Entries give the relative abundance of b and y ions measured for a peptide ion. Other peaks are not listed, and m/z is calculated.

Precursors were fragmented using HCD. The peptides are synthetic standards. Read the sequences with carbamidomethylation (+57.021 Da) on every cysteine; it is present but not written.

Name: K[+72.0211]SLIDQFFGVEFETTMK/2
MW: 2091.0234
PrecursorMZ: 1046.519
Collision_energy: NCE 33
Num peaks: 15
147.113 28 y1
278.153 17 y2
288.155 43 b2
401.239 100 b3
480.249 31 y4
609.291 10 y5
756.360 22 y6
885.402 23 y7
984.471 11 y8
1041.492 30 y9
1188.561 44 y10
1335.629 23 y11
1463.688 10 y12
1578.714 39 y13
1691.799 15 y14

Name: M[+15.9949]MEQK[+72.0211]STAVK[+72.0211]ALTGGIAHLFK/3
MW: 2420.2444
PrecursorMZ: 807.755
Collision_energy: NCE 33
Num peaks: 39
147.113 16 y1
279.083 29 b2
294.181 18 y2
364.726 2 y6²⁺
368.654 6 b5²⁺
407.265 11 y3
408.126 24 b3
412.170 2 b6²⁺
421.748 3 y8²⁺
472.272 8 y9²⁺
528.814 5 y10²⁺
536.184 12 b4
544.324 22 y4
564.332 3 y11²⁺
615.361 22 y5
647.805 7 b10²⁺
664.390 8 y12²⁺
683.323 2 b11²⁺
713.924 3 y13²⁺
728.445 5 y6
736.300 23 b5
785.467 20 y7
823.332 4 b6
842.488 74 y8
843.483 34 y16²⁺
924.380 5 b7
943.536 100 y9
943.541 100 y17²⁺
995.417 26 b8
1007.570 3 y18²⁺
1056.620 56 y10
1094.486 35 b9
1127.657 65 y11
1294.602 4 b10
1327.773 36 y12
1426.842 12 y13
1497.879 5 y14
1598.927 5 y15
1685.958 4 y16

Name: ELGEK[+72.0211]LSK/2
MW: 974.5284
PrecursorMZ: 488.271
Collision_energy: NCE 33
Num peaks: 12
147.113 30 y1
234.145 42 y2
243.134 7 b2
300.155 1 b3
315.161 1 b5²⁺
338.697 1 y5²⁺
347.229 30 y3
367.208 5 y6²⁺
423.750 2 y7²⁺
547.345 43 y4
733.409 100 y6
846.493 4 y7

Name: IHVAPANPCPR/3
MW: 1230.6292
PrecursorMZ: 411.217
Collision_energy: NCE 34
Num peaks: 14
175.119 33 y1
251.150 50 b2
259.658 3 b5²⁺
265.131 33 y4²⁺
272.172 45 y2
350.219 57 b3
421.256 70 b4
432.202 29 y3
518.309 3 b5
529.255 100 y4
589.346 9 b6
643.298 7 y5
703.389 2 b7
714.335 1 y6

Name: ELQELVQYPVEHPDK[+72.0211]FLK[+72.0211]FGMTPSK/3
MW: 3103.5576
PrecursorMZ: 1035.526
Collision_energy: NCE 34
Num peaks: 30
147.113 15 y1
234.145 18 y2
243.134 24 b2
331.198 100 y3
371.193 48 b3
432.245 29 y4
500.235 33 b4
563.286 7 y5
613.319 14 b5
620.307 25 y6
712.388 4 b6
767.376 28 y7
820.424 7 y13²⁺
888.953 13 y14²⁺
953.474 4 y15²⁺
967.492 15 y8
1003.509 5 b8
1051.535 56 y17²⁺
1080.576 9 y9
1133.067 21 y18²⁺
1197.096 4 y19²⁺
1227.644 11 y10
1246.630 22 y20²⁺
1303.172 8 y21²⁺
1367.693 4 y22²⁺
1427.760 12 y11
1542.787 8 y12
1639.840 47 y13
1776.899 7 y14
1905.942 3 y15

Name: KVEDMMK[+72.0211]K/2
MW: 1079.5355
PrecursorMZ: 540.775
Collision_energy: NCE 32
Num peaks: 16
147.113 40 y1
228.171 17 b2
347.229 52 y2
357.213 10 b3
427.193 1 y6²⁺
467.722 1 b7²⁺
472.240 10 b4
476.728 1 y7²⁺
478.269 20 y3
603.281 4 b5
609.310 26 y4
724.337 21 y5
734.321 14 b6
853.379 100 y6
934.437 7 b7
952.448 69 y7

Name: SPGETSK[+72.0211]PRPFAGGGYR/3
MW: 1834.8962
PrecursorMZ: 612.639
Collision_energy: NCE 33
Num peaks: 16
175.119 20 y1
185.092 9 b2
242.114 3 b3
338.182 1 y2
371.156 2 b4
412.706 21 y8²⁺
539.283 8 y10²⁺
555.283 9 b10²⁺
580.284 1 y6
639.341 3 y11²⁺
682.857 9 y12²⁺
733.381 20 y13²⁺
797.902 8 y14²⁺
824.405 100 y8
826.413 50 y15²⁺
874.939 2 y16²⁺

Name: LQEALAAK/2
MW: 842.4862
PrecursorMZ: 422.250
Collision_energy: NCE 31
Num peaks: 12
147.113 46 y1
218.150 17 y2
242.150 30 b2
289.187 17 y3
365.708 13 y7²⁺
371.193 3 b3
402.271 5 y4
442.230 2 b4
473.308 21 y5
602.351 100 y6
626.351 2 b6
730.409 39 y7